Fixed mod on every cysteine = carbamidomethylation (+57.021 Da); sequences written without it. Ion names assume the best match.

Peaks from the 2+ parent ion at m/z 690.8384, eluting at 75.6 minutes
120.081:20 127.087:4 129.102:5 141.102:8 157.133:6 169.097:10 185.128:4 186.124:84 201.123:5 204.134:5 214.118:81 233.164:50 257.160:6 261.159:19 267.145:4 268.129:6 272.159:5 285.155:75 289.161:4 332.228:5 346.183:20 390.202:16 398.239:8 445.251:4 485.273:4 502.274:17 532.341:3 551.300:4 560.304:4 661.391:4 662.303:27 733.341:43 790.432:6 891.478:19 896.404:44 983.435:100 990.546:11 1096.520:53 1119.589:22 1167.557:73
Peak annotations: 983.435 y10, 186.124 a2, 214.118 b2, 285.155 b3, 1167.557 y12, 1096.520 y11, 896.404 y9, 733.341 y8, 662.303 y7, 346.183 y4, 502.274 y6, 398.239 b4, 257.160 a3, 157.133 internal AL-CO, 268.129 b3-NH3, 201.123 internal LS, 272.159 internal ALS, 185.128 internal AL, 289.161 y3, 485.273 b5, 267.145 b3-H2O, 445.251 y5
First choice: NVALSYACGVGGGR
Confidence in the match: 0.99
Next best: none found
Modified residues: only the fixed ones
Chemical formula: C57H93N19O19S
Theoretical neutral mass: 1379.6616 Da
Precursor error: +0.5 ppm
Matched intensity: 76%
Bonds covered: 10 of 13
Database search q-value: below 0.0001
Protein: Ketol-acid reductoisomerase (NADP(+)) (ilvC, Q9HVA2)
Protein positions: 162-175
Species: Pseudomonas aeruginosa
Measured neutral mass: 1379.662 Da
Order not shown by the fragments: N1-V2, G12-R14
Probable co-eluting peptide: FIEVTEESLKGK, 2+, precursor 690.37. Ions: 204.134 y2, 261.159 b2, 332.228 y3, 390.202 b3, 532.341 y5, 661.391 y6, 790.432 y7, 891.478 y8, 990.546 y9, 1119.589 y10

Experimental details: Species: Pseudomonas aeruginosa PAO1. Cells lysed by sonication; protein precipitated with ammonium acetate in methanol, reduced, alkylated and digested with trypsin; nanoLC-MS/MS on an EASY-nLC 1000 with a Q Exactive Plus, label-free shotgun proteomics. Sample conditions: strain: PAO1; material: cell lysate; medium: iron-starvation medium. Protease used: trypsin.